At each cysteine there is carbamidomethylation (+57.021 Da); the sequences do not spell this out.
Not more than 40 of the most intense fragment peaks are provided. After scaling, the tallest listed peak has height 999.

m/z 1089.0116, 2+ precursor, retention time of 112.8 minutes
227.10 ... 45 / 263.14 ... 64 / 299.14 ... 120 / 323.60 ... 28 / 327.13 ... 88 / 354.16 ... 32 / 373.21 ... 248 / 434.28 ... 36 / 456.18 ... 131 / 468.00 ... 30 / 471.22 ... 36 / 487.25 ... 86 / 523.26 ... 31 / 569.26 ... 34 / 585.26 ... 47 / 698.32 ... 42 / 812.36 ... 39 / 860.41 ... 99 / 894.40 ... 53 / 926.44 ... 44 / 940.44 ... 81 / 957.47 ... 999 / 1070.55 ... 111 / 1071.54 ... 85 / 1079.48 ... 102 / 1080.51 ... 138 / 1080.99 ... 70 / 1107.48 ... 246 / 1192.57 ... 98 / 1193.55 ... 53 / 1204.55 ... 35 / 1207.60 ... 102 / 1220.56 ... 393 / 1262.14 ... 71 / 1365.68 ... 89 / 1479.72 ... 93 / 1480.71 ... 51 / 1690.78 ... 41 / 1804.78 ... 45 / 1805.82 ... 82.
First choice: YYELENSAHLPPFENPEK
Assignment confidence: 99%
Could also be: -
Calculated monoisotopic mass: 2176.0113 Da; Mass error: -1.2 ppm; Intensity explained: 79%; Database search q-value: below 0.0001; Observed mass: 2176.009 Da; Residues whose order the peaks leave open: S7-A8, P12-E14, P16-K18
Peak labels:
957.47,y8
1220.56,b10
373.21,y3
1107.48,b9
1080.51,parent-NH3(2+)
456.18,b3
299.14,a2
1070.55,y9
1079.48,a9
1207.60,y10
860.41,y7
1479.72,y13
1365.68,y12
327.13,b2
487.25,y4
940.44,y8-NH3
894.40,b15-NH3(2+)
585.26,int. PPFEN
227.10,int. PE
1690.78,b14
812.36,b6
471.22,int. PPFE
569.26,b4

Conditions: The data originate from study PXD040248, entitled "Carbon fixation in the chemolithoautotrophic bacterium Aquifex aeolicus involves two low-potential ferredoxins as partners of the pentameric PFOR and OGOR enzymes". Sample: Aquifex aeolicus. The sample: strain: VF5; material: cells; medium: SME mineral medium with thiosulfate under H2/CO2; time: late exponential phase; extract: total protein extract (5% SDS), S-Trap digestion. Digested with trypsin. The measurements used Q Exactive as the mass spectrometer and HCD for fragmentation.